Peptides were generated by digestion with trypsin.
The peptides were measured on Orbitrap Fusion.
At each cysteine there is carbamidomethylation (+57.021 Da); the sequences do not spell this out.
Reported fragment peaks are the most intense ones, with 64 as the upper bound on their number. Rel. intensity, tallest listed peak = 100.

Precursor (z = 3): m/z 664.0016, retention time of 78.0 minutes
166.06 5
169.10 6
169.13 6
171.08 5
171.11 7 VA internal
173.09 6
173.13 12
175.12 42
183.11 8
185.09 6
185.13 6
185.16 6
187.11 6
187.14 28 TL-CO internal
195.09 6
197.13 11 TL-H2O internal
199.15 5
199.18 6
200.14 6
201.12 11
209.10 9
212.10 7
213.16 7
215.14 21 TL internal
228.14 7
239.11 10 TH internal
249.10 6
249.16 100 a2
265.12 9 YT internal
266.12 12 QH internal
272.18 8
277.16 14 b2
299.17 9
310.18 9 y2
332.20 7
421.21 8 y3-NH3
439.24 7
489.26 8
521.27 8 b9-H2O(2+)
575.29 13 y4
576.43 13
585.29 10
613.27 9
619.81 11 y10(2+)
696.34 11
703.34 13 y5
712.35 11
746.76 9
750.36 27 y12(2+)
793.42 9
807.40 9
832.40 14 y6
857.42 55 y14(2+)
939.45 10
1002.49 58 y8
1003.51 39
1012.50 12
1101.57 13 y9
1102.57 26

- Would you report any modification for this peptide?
  Nope.

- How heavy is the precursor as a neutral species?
  1988.983 Da, which is the difference m/z − 1.00728 multiplied by 3.

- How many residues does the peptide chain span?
  Its length is 16 residues.

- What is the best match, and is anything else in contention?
  LYTLCTHVAVEQHQYK
Estimated probability: 99%
Other candidates: -